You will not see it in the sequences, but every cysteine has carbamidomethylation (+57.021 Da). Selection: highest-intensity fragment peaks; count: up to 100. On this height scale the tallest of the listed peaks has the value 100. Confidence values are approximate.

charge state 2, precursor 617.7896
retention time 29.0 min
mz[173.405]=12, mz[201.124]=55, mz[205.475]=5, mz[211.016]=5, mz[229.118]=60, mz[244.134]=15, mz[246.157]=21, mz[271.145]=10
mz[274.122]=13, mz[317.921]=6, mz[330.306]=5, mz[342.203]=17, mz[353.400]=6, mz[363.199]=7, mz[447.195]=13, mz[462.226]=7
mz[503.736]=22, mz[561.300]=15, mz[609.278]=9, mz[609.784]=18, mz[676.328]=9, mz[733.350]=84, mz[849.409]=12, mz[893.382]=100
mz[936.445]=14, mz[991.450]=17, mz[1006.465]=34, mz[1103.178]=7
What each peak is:
246.16	y_2
561.30	y_5
676.33	y_6
733.35	y_7
893.38	y_8
447.20	y_8++
1006.47	y_9
503.74	y_9++
229.12	b_2
342.20	b_3
201.12	a_2
609.28	precursor-NH3++
274.12	int LC
Suggested sequence: DILCGDVTDAR
Match confidence: 99%
Molecular formula: C49H83N15O20S; Mass error: -1.1 ppm; Explained intensity: 76%; Backbone bonds with an ion: 6 of 10; Protein match: Anthranilate phosphoribosyltransferase (trpD, A0A0D8FU01); Protein's organism: Ferrimicrobium acidiphilum; Stretches of unproven order: D1-I2, V7-D9, A10-R11

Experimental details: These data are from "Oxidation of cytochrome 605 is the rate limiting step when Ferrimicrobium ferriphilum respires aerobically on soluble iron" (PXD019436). This sample is of Ferrimicrobium acidiphilum DSM 19497 origin. Sample details: strain: DSM 19497; material: cells. Cleaved with trypsin. The peptide ions were fragmented by HCD; the mass spectrometer was Orbitrap Fusion.